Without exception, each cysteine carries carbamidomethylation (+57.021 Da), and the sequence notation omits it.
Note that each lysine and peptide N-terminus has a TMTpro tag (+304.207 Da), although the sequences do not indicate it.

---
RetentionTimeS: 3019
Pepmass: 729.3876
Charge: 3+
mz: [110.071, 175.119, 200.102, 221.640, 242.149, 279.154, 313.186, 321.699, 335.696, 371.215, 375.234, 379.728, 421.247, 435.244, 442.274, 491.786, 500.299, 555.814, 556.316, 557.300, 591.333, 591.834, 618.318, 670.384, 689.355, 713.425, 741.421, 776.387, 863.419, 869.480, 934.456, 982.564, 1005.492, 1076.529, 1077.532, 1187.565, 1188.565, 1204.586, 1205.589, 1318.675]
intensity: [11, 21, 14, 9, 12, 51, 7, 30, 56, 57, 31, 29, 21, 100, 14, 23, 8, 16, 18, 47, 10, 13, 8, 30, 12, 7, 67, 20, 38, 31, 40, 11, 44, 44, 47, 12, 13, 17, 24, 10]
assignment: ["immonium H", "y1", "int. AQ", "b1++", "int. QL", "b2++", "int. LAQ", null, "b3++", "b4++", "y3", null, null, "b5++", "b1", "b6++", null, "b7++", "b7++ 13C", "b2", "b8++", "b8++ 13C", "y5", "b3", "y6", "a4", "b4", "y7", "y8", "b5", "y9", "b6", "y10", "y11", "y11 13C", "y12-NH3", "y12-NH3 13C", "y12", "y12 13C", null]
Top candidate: HDLAQLQAAASSAQDLSR
Est. probability: 0.99
Matched intensity: 91%
Backbone bonds with an ion: 15 of 17
From protein: Probable ATP-dependent RNA helicase DHX34 (DHX34, Q14147)
Position in protein: 777-794
Species: Homo sapiens
Neutral mass: 2185.141 Da
Order taken from the database: Q14-D15, L16-S17

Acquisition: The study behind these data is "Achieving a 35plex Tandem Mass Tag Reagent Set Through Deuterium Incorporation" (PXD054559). Organism: Homo sapiens. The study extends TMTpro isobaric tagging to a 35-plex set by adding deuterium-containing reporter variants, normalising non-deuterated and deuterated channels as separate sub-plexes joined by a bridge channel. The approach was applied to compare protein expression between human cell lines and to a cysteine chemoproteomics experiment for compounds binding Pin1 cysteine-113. The sample was digested using trypsin. Fragmented by HCD.